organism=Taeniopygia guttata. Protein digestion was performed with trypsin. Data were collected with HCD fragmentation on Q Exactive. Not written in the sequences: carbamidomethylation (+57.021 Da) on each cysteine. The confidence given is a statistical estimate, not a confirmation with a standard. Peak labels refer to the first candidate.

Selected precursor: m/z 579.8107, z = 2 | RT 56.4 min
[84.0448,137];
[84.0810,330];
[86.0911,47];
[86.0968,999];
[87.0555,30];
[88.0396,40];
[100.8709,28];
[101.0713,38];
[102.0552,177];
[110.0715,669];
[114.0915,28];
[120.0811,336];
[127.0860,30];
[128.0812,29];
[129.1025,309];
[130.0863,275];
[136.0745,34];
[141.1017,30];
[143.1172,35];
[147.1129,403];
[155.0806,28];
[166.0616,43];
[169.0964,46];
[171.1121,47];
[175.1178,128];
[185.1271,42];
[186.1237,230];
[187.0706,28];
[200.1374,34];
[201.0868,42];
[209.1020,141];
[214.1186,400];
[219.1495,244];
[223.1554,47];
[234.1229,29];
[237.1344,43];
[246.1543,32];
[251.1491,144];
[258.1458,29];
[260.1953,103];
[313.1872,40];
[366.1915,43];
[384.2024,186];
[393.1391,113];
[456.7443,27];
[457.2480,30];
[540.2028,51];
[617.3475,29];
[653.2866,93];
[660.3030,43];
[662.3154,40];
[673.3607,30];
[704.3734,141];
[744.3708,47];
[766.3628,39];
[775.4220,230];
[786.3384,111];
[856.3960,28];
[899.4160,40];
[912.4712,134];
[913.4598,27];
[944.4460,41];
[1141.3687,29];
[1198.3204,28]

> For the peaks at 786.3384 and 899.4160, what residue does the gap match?
The separation is 113.0776, consistent with leucine or isoleucine (L/I) at residue mass 113.0841.

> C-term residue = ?
K = lysine.

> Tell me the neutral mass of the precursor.
The m/z less the proton mass (1.00728), all multiplied by 2, is 1157.607 Da.

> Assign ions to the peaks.
84.0448 E-H2O immonium, 84.0810 K-NH3 immonium, 86.0968 L/I immonium, 88.0396 D immonium, 102.0552 E immonium, 110.0715 H immonium, 120.0811 F immonium, 129.1025 y1-H2O+, 130.0863 y1-NH3+, 147.1129 y1+, 209.1020 internal-HA, 219.1495 a2+, 237.1344 internal-VH, 260.1953 y2+, 366.1915 b3-H2O+, 384.2024 b3+, 456.7443 y8++, 457.2480 y8++ 13C, 617.3475 y5+, 704.3734 y6+, 775.4220 y7+, 786.3384 b7+, 899.4160 b8+, 912.4712 y8+

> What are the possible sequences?
FVHASEDLLK
Confidence: firm

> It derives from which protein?
Nucleoside diphosphate kinase (NME2, A0A674GK92), residues 213 to 222; it is shared, with other genes numbering 2.

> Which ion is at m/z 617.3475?
Assignment for m/z 617.3475: y5+, i.e. the last 5 residues (EDLLK), charge 1+.

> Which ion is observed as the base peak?
Ion: L/I immonium. m/z: 86.0968. Corresponds to the immonium ion of leucine or isoleucine.